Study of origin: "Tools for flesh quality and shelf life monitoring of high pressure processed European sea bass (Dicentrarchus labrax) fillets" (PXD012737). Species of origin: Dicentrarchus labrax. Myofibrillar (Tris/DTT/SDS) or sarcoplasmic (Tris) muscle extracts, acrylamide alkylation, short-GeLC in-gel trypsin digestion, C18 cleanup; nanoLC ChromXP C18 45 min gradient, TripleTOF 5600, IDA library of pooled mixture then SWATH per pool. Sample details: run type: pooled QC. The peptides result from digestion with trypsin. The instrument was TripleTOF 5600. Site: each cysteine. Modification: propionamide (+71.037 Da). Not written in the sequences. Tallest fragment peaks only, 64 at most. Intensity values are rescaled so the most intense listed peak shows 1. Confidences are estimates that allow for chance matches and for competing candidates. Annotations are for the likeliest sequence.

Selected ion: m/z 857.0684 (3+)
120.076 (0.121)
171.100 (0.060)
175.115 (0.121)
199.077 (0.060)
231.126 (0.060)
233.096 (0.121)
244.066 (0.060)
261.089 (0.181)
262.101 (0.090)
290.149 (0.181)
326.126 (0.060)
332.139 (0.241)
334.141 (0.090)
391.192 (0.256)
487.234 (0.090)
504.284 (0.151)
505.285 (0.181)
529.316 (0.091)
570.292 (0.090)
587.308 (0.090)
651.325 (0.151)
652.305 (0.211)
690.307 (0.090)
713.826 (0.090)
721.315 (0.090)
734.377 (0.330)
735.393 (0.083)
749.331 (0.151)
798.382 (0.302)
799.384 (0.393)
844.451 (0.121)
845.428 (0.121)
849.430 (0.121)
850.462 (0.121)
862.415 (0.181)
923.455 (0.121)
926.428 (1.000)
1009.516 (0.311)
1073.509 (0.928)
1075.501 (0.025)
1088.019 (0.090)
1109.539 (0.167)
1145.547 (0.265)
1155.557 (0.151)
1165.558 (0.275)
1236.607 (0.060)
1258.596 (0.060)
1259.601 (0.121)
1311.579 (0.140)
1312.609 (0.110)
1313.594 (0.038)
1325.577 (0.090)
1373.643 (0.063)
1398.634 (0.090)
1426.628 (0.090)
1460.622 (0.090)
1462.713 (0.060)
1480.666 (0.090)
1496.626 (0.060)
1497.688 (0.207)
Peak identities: a2+ (233.096), b2+ (261.089), y2+ (290.149), y3+ (391.192), y4+ (504.284), y5+ (651.325), y6+ (798.382), b8+ (923.455), y7+ (926.428), y8-CH4SO+ (1009.516), y8+ (1073.509), b10+ (1109.539), y10+ (1258.596), b12+ (1311.579), y12+ (1460.622)
Plausible peptides:
1. MEAPPHIFSVSDNAFQFM[Oxidation]LTDR, 99%
PTMs: oxidation on M18 | Formula: C114H169N29O35S2 | Monoisotopic mass: 2568.1777 Da | Precursor mass error: +2.2 ppm | Matched intensity: 43% | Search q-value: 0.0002